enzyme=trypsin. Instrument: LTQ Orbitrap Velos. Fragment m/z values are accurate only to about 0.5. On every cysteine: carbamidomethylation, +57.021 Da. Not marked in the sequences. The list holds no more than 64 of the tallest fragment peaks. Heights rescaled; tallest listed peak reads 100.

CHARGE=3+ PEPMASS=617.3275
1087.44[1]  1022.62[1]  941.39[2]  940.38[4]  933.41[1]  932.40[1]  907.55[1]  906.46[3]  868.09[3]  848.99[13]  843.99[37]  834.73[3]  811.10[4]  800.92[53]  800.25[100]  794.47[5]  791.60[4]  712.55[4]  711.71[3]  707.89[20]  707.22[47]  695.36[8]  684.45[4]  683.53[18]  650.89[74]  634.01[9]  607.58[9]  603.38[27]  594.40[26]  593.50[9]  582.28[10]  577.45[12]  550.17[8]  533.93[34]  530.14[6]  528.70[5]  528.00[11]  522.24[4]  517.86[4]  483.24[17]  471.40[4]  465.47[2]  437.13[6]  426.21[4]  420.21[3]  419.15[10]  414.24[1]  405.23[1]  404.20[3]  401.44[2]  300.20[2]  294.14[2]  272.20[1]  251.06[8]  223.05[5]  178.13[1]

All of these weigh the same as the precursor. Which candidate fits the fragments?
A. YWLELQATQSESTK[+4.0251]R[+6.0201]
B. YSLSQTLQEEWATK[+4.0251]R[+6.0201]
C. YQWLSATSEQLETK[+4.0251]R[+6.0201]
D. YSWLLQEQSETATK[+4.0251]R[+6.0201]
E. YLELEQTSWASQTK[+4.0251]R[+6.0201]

Choice D (YSWLLQEQSETATK[+4.0251]R[+6.0201]).

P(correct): 0.99
What each peak is: 530.14 -> y9^2 | 594.40 -> y10^2 | 650.89 -> y11^2 | 707.22 -> y12^2 | 800.25 -> y13^2 | 533.93 -> y13^3 | 843.99 -> y14^2 | 251.06 -> b2 | 437.13 -> b3 | 550.17 -> b4 | 683.53 -> b11^2 | 419.15 -> b3-H2O | 223.05 -> a2 | 420.21 -> b3-H2O M+1